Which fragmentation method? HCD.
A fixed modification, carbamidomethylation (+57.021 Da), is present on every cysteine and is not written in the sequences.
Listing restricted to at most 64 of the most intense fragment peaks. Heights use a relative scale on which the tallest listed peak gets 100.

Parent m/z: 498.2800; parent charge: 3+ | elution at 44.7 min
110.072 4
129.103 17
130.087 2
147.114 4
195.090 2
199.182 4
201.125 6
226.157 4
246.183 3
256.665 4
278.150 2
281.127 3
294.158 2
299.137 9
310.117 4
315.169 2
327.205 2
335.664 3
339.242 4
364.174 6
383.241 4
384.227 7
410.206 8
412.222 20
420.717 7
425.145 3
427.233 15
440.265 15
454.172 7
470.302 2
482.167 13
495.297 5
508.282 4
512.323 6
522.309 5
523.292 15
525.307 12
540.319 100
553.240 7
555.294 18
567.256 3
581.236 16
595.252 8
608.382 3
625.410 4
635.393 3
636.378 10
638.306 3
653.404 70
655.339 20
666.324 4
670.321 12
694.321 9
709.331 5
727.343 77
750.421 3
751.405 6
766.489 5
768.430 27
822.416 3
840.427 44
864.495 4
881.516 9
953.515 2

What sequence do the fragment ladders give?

A neutral mass of 1491.818 Da follows from the precursor at m/z 498.2800 with charge 3+.

Start at 19.018 (water plus a proton) and follow the y series from the C-terminus:
y1 147.114: +128.096 = K
y2 246.183: +99.069 = V
y3 383.241: +137.058 = H
y4 440.265: +57.024 = G
y5 555.294: +115.029 = D
y6 670.321: +115.027 = D
y7 727.343: +57.022 = G
y8 840.427: +113.084 = L/I
y9 953.515: +113.088 = L/I
Final y -> MH+: 539.31 = an unread stretch

Take a proton (1.007) as the start and read the b series from the N-terminus:
b2 226.157: +225.150 = a gap that may be K + P (this step gives no order)
b4 427.233: +201.076 = a gap that may be N + S (this step gives no order)
b5 540.319: +113.086 = L/I
b6 653.404: +113.085 = L/I
b7 766.489: +113.085 = L/I

Partial sequence: [225.150][201.076]LLLGDDGHVK. Any L could be I.

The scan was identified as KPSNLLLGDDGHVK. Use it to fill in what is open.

The gap of 225.150 is KP, calculated 225.148.
The gap of 201.076 is SN, calculated 201.075.
Its calculated mass is 1491.805 Da, and the precursor gives 1491.818.

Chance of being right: 0.99
Labelled peaks: imm. H 110.072, y1-H2O 129.103, y1-NH3 130.087, y1 147.114, GH internal 195.090, b2 226.157, y2 246.183, y5^2 278.150, PSN-H2O internal 281.127, GHV internal 294.158, PSN internal 299.137, DGH internal 310.117, SNL internal 315.169, b6^2 327.205, y6^2 335.664, y7^2 364.174, y3 383.241, b4-NH3 410.206, PSNL internal 412.222, y8^2 420.717, DDGH internal 425.145, b4 427.233, y4 440.265, a5 512.323, b5-H2O 522.309, b5-NH3 523.292, PSNLL internal 525.307, b5 540.319, y5 555.294, a6 625.410, b6-H2O 635.393, b6-NH3 636.378, b6 653.404, y6 670.321, y7-H2O 709.331, y7 727.343, b7 766.489, y8-H2O 822.416, y8 840.427, y9 953.515